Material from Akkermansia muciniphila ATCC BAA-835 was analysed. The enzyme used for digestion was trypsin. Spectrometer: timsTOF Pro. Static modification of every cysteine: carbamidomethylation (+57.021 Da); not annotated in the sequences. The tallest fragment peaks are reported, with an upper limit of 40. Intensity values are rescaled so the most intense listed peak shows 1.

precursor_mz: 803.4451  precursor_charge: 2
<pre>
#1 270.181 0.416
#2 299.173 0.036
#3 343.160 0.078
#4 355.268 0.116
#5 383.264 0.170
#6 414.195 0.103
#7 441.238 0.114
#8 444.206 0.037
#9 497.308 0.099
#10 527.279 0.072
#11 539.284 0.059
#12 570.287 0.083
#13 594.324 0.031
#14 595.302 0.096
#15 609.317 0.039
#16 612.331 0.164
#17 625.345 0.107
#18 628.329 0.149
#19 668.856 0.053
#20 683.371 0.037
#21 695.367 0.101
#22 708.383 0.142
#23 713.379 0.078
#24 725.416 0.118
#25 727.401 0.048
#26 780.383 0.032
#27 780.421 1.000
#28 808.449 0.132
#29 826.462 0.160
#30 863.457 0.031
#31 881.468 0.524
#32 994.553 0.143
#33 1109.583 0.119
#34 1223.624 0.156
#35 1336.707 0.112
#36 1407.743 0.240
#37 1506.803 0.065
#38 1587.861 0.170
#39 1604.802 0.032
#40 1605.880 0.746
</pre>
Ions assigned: 441.238 [y4] | 570.287 [y5 +E] | 683.371 [y6 +I] | 780.421 [y7 +P] | 881.468 [y8 +T] | 994.553 [y9 +L] | 1109.583 [y10 +D] | 1223.624 [y11 +N] | 1336.707 [y12 +I] | 668.856 [y12++] | 1407.743 [y13 +A] | 1506.803 [y14 +V] | 270.181 [b3 +VVA] | 383.264 [b4 +I] | 497.308 [b5 +N] | 612.331 [b6 +D] | 725.416 [b7 +L] | 826.462 [b8 +T] | 863.457 [y8-H2O] | 695.367 [y13-H2O++] | 594.324 [b6-H2O] | 595.302 [b6-NH3] | 708.383 [b7-NH3] | 808.449 [b8-H2O] | 355.268 [a4] | 1605.880 [p] | 299.173 [AIN internal] | 343.160 [IND internal] | 414.195 [AIND internal] | 444.206 [NDLT internal]
Likeliest peptide: VVAINDLTPIETIAH (99%)
Precursor error: -1.1 ppm
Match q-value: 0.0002
Protein: Glyceraldehyde-3-phosphate dehydrogenase (Amuc_1417, B2UKW7)
Protein's organism: Akkermansia muciniphila
Specificity: one end was not made by the enzyme